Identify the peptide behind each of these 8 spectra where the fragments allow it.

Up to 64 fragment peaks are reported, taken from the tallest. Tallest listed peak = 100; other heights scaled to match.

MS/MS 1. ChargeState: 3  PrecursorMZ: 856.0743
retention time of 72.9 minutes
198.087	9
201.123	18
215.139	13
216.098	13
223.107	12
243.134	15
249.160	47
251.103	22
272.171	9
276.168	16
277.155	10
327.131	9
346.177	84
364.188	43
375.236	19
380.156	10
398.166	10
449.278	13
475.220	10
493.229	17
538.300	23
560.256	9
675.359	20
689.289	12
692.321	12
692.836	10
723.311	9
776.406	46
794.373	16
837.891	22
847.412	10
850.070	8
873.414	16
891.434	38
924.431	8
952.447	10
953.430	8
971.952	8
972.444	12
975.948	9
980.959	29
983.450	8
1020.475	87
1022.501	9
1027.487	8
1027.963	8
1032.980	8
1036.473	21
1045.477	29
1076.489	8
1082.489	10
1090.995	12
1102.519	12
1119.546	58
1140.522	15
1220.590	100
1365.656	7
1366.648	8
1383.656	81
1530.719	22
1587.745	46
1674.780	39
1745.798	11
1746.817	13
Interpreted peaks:
198.087 → internal GGT-H2O
201.123 → b2
215.139 → internal IE-CO
216.098 → internal GGT
223.107 → internal SY-CO
243.134 → internal IE
249.160 → internal YI-CO
251.103 → internal SY
276.168 → y2
277.155 → internal YI
346.177 → b3-H2O
364.188 → b3
375.236 → y3
493.229 → internal SYIE
538.300 → y4
675.359 → y5
776.406 → y6
794.373 → y13++
837.891 → y14++
850.070 → precursor-H2O+++
873.414 → y15++
891.434 → y7
952.447 → y17++
971.952 → y18-H2O++
972.444 → y18-NH3++
980.959 → y18++
1020.475 → y8
1036.473 → y19-H2O++
1045.477 → y19++
1102.519 → y9-NH3
1119.546 → y9
1220.590 → y10
1365.656 → y11-H2O
1366.648 → y11-H2O iso1
1383.656 → y11
1530.719 → y12
1587.745 → y13
1674.780 → y14
Sequence: ISYIEGGTASGFYTVEDTHYVTR
Assignment confidence: 99%

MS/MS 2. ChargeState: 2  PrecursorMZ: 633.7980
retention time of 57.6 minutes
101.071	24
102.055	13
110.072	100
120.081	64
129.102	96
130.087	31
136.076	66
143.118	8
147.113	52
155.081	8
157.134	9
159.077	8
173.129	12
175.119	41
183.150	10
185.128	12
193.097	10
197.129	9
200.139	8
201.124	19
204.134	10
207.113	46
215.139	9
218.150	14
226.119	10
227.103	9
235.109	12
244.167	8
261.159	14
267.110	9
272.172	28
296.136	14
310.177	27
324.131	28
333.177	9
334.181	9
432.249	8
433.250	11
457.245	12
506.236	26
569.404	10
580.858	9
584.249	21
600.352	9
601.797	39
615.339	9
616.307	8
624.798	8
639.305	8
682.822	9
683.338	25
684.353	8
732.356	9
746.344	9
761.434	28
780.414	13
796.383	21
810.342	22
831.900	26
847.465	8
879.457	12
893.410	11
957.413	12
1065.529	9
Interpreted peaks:
102.055 → imm E
110.072 → imm H
120.081 → imm F
129.102 → y1-H2O
130.087 → y1-NH3
136.076 → imm Y
147.113 → y1
296.136 → a2
310.177 → y2
324.131 → b2
457.245 → y3
584.249 → b4
601.797 → precursor-CH4SO++
683.338 → y5
746.344 → b6-CH4SO
810.342 → b6
879.457 → y7-CH4SO
893.410 → b7-CH4SO
957.413 → b7
1065.529 → y8-CH4SO
Sequence: HE[Carbamidomethyl]M[Oxidation]LPEFYK
Assignment confidence: 30%
Next best: H[Carbamidomethyl]EM[Oxidation]LPEFYK (25%); [Carbamidomethyl]-HEM[Oxidation]LPEFYK (15%)

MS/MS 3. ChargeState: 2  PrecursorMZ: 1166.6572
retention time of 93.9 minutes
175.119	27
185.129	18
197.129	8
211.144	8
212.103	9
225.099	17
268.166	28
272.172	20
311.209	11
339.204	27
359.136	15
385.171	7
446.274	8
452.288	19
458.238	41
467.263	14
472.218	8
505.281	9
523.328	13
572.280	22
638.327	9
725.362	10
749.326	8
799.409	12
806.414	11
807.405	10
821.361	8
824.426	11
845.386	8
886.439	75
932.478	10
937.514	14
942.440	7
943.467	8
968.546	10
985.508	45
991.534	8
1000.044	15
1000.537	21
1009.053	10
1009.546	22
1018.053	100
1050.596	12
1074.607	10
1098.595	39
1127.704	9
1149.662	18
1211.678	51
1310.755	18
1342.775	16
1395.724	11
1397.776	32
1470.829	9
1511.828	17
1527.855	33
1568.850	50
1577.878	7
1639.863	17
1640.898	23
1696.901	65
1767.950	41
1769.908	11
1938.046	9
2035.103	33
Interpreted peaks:
175.119 → y1
185.129 → b2
211.144 → internal IP
212.103 → internal NP
268.166 → internal IPG
339.204 → internal AIPG
452.288 → b5
458.238 → y3
467.263 → internal PGLAGA
572.280 → y4
799.409 → y6
886.439 → y7
985.508 → y8
1009.053 → y20-H2O++
1009.546 → y20-NH3++
1018.053 → y20++
1074.607 → y21++
1098.595 → y9
1211.678 → y10
1310.755 → y11
1397.776 → y12
1511.828 → y13
1568.850 → y14
1639.863 → y15
1696.901 → y16
1767.950 → y17
1938.046 → y19
2035.103 → y20
Sequence: IAIPGLAGAGNSVLLVSNLNPE[Carbamidomethyl]R
Assignment confidence: 75%

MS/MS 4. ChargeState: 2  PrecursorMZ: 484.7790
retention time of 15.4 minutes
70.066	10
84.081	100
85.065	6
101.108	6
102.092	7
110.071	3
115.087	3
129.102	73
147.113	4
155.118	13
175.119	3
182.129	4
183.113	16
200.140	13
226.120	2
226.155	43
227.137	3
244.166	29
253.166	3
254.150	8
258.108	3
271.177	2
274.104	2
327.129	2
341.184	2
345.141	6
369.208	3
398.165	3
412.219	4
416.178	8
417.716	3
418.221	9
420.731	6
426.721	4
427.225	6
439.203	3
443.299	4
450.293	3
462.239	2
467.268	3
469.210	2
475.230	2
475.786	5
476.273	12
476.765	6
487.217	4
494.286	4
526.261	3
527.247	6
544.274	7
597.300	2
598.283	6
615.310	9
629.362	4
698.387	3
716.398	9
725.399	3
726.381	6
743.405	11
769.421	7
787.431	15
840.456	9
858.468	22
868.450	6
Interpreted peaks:
70.066 → imm P
84.081 → imm K-NH3
101.108 → a1
129.102 → y1-H2O
147.113 → y1
182.129 → b2-H2O
183.113 → b2-NH3
200.140 → b2
226.155 → y2-H2O
227.137 → y2-NH3
244.166 → y2
253.166 → b3-H2O
254.150 → b3-NH3
258.108 → internal GEA
271.177 → b3
327.129 → internal AS[Dehydrated]GE
341.184 → y7-NH3++
412.219 → y9-NH3++
420.731 → y9++
443.299 → y4
476.273 → precursor-NH3++
526.261 → b6
597.300 → b7
629.362 → y6
698.387 → y7
725.399 → b8
769.421 → y8
840.456 → y9
Sequence: KAAS[Dehydrated]GEAKPK
Assignment confidence: 70%

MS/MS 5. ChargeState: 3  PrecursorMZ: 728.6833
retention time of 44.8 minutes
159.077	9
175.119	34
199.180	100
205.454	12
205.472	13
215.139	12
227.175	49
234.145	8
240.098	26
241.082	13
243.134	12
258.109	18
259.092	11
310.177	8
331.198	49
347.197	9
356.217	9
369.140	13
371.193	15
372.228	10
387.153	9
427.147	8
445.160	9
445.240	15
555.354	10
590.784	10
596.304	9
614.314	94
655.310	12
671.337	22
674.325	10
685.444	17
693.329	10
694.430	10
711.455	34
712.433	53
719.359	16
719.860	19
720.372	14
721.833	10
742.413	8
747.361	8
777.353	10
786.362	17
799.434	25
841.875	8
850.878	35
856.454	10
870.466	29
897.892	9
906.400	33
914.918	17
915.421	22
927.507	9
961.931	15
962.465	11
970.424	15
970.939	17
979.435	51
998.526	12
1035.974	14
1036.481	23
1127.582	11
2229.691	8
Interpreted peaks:
199.180 → a2
215.139 → internal LE-CO
227.175 → b2
234.145 → y2
240.098 → internal EQ-H2O
241.082 → internal EE-H2O
243.134 → internal LE
258.109 → internal EQ
259.092 → internal EE
331.198 → y3
356.217 → b3
369.140 → internal EQE-H2O
371.193 → internal LEQ
387.153 → internal EQE
427.147 → internal EE[Carbamidomethyl]E-H2O
445.160 → internal EE[Carbamidomethyl]E
614.314 → y6
693.329 → y13++
742.413 → y7
777.353 → b13-NH3++
786.362 → y14++
799.434 → y8
841.875 → y15-H2O++
850.878 → y15++
870.466 → y9
906.400 → y16-NH3++
914.918 → y16++
915.421 → y16++ iso1
970.424 → y17-H2O++
979.435 → y17++
998.526 → y10
1035.974 → y18++
1036.481 → y18++ iso1
1127.582 → y11
Sequence: ILEQEE[Carbamidomethyl]EEEQAGKPGEPSK
Assignment confidence: 40%
Next best: ILEQEEEE[Carbamidomethyl]EQAGKPGEPSK (15%); ILEQEEE[Carbamidomethyl]EEQAGKPGEPSK (15%)

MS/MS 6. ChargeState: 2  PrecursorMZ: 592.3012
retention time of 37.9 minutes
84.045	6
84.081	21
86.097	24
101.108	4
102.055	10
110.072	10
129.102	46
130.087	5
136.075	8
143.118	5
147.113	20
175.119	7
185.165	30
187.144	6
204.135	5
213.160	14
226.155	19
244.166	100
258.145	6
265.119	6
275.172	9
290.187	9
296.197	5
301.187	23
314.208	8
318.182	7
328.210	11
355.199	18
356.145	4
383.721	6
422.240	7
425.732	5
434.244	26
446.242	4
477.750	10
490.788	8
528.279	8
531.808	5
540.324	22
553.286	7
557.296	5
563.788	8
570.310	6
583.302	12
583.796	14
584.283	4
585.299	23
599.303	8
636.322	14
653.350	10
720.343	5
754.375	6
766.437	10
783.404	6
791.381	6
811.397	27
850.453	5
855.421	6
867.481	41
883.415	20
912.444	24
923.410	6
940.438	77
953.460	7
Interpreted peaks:
84.045 → imm E-H2O
84.081 → imm K-NH3
86.097 → imm L/I
101.108 → imm K
102.055 → imm E
129.102 → y1-H2O
130.087 → y1-NH3
147.113 → y1
226.155 → y2-H2O
244.166 → y2
355.199 → y3-H2O
356.145 → internal EPE
583.302 → precursor-H2O++
585.299 → b4
599.303 → y5
783.404 → a6
811.397 → b6
912.444 → a7
923.410 → b7-NH3
940.438 → b7
Sequence: RLE[Carbamidomethyl]EPEEPK
Assignment confidence: 25%
Next best: RLEE[Carbamidomethyl]PEEPK (25%); [Carbamidomethyl]-RLEEPEEPK (20%)

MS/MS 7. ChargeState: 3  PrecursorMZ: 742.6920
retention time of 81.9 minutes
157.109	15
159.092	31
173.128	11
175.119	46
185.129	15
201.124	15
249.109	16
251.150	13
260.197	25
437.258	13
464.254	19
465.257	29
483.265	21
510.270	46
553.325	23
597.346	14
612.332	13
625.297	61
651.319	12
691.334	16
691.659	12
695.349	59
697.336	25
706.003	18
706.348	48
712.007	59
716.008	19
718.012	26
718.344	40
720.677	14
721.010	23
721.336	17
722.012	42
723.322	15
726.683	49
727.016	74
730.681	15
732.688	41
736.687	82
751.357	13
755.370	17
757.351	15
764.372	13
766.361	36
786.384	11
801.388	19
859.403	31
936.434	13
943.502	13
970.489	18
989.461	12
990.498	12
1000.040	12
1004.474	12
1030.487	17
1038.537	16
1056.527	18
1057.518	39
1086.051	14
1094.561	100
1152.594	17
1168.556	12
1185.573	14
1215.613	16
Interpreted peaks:
157.109 → y1-H2O
175.119 → y1
510.270 → y4
625.297 → y5
695.349 → b6
736.687 → precursor-H2O+++
764.372 → b7-H2O
766.361 → y13++
801.388 → b14++
936.434 → y16++
Sequence: RPTPQDSPIFLPVDDTSFR + a potassium ion in place of a proton (+37.956 Da) (site open)
Assignment confidence: 40%

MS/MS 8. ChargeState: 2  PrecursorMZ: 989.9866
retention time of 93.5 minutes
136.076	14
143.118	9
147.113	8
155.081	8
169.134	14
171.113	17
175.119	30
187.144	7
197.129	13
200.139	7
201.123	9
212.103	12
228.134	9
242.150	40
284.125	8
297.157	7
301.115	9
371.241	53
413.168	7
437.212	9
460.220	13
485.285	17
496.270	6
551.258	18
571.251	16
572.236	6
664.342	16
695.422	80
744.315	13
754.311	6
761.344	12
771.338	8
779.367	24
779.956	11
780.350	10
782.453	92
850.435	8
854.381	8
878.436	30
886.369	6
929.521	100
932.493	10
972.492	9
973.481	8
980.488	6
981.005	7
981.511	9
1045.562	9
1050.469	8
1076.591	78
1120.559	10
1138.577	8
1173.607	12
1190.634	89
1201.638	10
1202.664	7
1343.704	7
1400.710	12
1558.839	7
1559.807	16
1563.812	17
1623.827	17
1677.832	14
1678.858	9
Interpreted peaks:
136.076 → imm Y
155.081 → b2-H2O
169.134 → internal PV-CO
175.119 → y1
197.129 → internal PV
200.139 → internal LN-CO
212.103 → internal NP
228.134 → internal LN
284.125 → b3-H2O
371.241 → y3
485.285 → y4
695.422 → y6
771.338 → b7-H2O
782.453 → y7
929.521 → y8
1076.591 → y9
1173.607 → y10-NH3
1190.634 → y10
1563.812 → y13
1677.832 → y14
Sequence: ATEND[Dehydrated]IYNFFSPLNPVR
Assignment confidence: 85%

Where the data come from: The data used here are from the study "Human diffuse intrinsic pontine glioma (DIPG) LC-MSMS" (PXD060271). Origin (species): Homo sapiens. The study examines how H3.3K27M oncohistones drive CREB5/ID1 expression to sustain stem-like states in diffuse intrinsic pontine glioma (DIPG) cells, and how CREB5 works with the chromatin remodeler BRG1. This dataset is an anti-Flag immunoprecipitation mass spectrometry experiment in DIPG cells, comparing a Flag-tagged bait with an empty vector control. The sample: material: cells; extract: anti-Flag immunoprecipitation. Digestion of the proteins employed trypsin. Fragment spectra were generated by HCD and measured on Q Exactive HF.